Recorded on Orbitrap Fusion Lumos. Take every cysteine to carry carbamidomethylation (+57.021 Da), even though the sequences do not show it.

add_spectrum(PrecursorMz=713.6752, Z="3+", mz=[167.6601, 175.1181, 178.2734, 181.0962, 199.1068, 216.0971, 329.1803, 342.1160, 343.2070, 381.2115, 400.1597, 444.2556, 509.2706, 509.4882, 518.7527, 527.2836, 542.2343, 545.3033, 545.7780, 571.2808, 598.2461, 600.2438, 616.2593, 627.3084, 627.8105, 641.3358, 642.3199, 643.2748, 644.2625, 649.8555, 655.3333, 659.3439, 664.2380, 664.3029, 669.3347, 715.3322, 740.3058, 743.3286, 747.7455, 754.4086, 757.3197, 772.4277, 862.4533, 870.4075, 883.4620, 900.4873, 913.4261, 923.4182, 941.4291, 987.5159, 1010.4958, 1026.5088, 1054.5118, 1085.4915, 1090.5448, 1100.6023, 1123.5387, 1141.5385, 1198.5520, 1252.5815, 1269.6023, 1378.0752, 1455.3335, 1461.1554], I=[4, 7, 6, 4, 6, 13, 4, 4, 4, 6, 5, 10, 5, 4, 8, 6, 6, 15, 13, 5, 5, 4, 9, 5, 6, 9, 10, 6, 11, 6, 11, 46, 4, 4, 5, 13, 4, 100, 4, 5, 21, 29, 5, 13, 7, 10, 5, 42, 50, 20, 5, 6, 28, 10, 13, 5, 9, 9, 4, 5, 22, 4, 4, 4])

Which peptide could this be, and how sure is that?
[Acetyl]-SNDREVPTLSQLNTTVS[Phospho]R
Confidence in the match: confident, 98%

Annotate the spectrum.
y1 175.12; int. PT-H2O 181.10; int. PT 199.11; a2 216.10; int. LSQ 329.18; y2 342.12; y3-H3PO4 343.21; y4-H3PO4 444.26; b9-H2O++ 518.75; int. PTLSQ 527.28; y4 542.23; y5-H3PO4 545.30; b10++ 571.28; a5 616.26; y5 643.27; b5 644.26; y12-H3PO4++ 649.86; y6-H3PO4 659.34; a6 715.33; y6-NH3 740.31; b6 743.33; y6 757.32; y7-H3PO4 772.43; y7 870.41; y8-H3PO4 900.49; a8 913.43; b8-H2O 923.42; b8 941.43; y9-H3PO4 987.52; a9 1026.51; b9 1054.51; y9 1085.49; y10-H3PO4 1100.60; b10-H2O 1123.54; b10 1141.54; b11-NH3 1252.58; b11 1269.60

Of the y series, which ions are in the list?
y1, y2, y4, y5, y6, y7 and y9.

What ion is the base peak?
You are looking at b6 at m/z 743.3286, which corresponds to the first 6 residues (SNDREV), charge 1+.

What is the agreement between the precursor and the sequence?
The m/z calculates to 713.6741, so the error is +1.5 ppm.